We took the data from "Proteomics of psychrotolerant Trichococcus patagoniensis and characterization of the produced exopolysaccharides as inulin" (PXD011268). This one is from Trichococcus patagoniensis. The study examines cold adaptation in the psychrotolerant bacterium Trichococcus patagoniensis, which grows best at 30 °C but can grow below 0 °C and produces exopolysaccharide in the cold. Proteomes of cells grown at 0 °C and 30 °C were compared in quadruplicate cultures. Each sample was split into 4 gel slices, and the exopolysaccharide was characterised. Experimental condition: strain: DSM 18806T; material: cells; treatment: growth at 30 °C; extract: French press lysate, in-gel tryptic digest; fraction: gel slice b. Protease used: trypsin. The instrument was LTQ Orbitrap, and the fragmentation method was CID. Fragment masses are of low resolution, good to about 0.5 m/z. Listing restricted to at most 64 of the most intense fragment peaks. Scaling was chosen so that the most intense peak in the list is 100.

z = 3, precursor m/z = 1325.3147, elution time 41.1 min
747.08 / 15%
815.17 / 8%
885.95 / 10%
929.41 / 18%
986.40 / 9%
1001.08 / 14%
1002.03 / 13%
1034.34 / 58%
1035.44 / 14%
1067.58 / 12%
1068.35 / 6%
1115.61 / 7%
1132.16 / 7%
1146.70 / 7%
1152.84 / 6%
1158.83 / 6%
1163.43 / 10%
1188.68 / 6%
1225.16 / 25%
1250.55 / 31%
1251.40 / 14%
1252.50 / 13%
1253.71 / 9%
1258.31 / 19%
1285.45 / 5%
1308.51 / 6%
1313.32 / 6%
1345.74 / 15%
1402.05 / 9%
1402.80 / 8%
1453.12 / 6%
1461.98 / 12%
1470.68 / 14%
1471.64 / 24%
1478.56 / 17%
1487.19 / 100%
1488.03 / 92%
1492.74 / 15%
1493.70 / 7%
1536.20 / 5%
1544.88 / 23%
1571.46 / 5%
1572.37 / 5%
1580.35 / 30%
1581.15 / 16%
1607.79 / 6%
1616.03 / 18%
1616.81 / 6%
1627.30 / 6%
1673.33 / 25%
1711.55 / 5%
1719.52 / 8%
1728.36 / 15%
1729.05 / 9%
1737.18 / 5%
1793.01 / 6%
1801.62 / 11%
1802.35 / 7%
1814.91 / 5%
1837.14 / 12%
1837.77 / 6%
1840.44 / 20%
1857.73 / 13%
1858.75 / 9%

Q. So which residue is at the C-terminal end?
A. Arginine, written R.

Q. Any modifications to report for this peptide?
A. None to report.

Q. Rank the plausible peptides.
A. MAVAEQNAADGLLGKEIEYISYDNKSEPSESTSVATR
Confidence: high, 99%

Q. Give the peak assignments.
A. 1487.19 (y27++), 1034.34 (y10), 1250.55 (y12), 1580.35 (y29++), 1225.16 (y34+++), 1544.88 (y28++), 1616.03 (y30++), 1345.74 (y24++), 1492.74 (y14), 747.08 (y14++), 1470.68 (b27++), 1251.40 (y12 isotope), 1035.44 (y10 isotope), 1857.73 (y17), 1837.14 (y34++), 1067.58 (y19++), 1801.62 (y33++), 885.95 (y16++), 1163.43 (y11), 1858.75 (y17 isotope), 1402.05 (y25++), 815.17 (b8), 1493.70 (y14 isotope), 1132.16 (y20++), 1115.61 (y31+++), 1607.79 (y15), 1627.30 (b30++), 1188.68 (y21++), 1711.55 (b17)

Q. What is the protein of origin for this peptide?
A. Amino acid/amide ABC transporter substrate-binding protein (HAAT family) (C8U37_106109, A0A2T5IMD8), residues 55 to 91.